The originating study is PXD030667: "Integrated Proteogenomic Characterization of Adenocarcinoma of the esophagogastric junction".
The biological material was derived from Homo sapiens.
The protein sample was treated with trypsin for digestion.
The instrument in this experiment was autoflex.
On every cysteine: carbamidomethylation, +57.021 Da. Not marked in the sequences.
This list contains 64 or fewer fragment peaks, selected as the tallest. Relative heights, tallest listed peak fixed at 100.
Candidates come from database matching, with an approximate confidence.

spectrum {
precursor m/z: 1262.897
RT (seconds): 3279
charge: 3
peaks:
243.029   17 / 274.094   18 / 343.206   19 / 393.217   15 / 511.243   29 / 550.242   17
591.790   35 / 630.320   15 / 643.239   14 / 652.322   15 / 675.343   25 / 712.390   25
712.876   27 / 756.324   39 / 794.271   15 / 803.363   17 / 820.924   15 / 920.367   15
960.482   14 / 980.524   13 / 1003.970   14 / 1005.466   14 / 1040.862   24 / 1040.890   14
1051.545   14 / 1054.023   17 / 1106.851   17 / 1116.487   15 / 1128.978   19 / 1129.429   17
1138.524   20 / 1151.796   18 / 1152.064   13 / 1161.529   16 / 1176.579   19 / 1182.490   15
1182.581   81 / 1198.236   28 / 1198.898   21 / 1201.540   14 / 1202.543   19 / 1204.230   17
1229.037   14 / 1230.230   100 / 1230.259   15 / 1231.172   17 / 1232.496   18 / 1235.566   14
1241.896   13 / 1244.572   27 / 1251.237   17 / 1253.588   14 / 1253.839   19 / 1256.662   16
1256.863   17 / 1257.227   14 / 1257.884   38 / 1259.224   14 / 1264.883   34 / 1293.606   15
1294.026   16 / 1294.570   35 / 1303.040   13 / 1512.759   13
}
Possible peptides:
* HNLFEDNM[+15.9949]ALPS[+79.9663]ESVS[+79.9663]SLTDLKPPTGSNQASPAR (confidence 0.15)
* HNLFEDNM[+15.9949]ALPS[+79.9663]ESVSS[+79.9663]LTDLKPPTGSNQASPAR (confidence 0.10)
* HNLFEDNM[+15.9949]ALPSES[+79.9663]VSS[+79.9663]LTDLKPPTGSNQASPAR (confidence 0.05)
* HNLFEDNM[+15.9949]ALPSES[+79.9663]VS[+79.9663]SLTDLKPPTGSNQASPAR (confidence 0.05)
* another sequence or form (confidence 0.65)
Too few site-determining ions to place the modification firmly.
Peak annotations for the first candidate:
1230.230,parent-H3PO4^3+
1182.581,y12
756.324,b6
591.790,y12^2+
1244.572,y24-H3PO4^2+
712.390,y14^2+
343.206,y3
1202.543,b10 M+1
1256.863,parent-H2O^3+
1294.026,b22-H2O^2+
1161.529,y22^2+
1257.227,parent-NH3^3+
1003.970,y19^2+
1201.540,b10
1303.040,b22^2+